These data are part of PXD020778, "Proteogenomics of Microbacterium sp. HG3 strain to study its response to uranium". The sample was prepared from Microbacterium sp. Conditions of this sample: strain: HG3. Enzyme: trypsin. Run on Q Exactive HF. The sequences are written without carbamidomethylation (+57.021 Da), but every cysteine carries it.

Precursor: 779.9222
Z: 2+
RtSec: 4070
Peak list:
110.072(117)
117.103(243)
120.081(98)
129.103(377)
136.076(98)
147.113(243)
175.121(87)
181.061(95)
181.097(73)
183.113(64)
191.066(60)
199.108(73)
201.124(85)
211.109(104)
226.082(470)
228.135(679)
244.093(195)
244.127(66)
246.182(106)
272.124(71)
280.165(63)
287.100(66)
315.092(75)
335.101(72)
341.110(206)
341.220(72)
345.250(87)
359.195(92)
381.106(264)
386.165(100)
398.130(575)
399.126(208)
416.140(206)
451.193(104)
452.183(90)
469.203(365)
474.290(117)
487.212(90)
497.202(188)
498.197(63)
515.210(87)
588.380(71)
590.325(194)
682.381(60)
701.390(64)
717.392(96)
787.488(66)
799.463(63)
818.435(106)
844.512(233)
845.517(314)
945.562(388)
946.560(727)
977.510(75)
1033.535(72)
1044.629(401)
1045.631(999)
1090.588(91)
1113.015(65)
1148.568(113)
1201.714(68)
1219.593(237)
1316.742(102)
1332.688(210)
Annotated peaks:
y1 147.11
y2 246.18
y3 345.25
y4 474.29
y7 787.49
y8 844.51
y9 945.56
y10 1044.63
b2 244.09
b4 416.14
b5 515.21
y1-H2O 129.10
b2-H2O 226.08
b3-H2O 341.11
b4-H2O 398.13
b5-H2O 497.20
a5 487.21
internal DGV 272.12
internal NDG 287.10
internal VTGT 359.20
internal NDGV 386.17
ID: ENDGVVTGTVIEVVK (prob. 0.99)
PTMs: none; Formula: C67H115N17O25; Error: +3.1 ppm; Intensity explained: 38%; Protein match: 30S ribosomal protein S1 (rpsA, A0ACD4B9M4); Location: 123-137; Precursor neutral mass: 1557.830 Da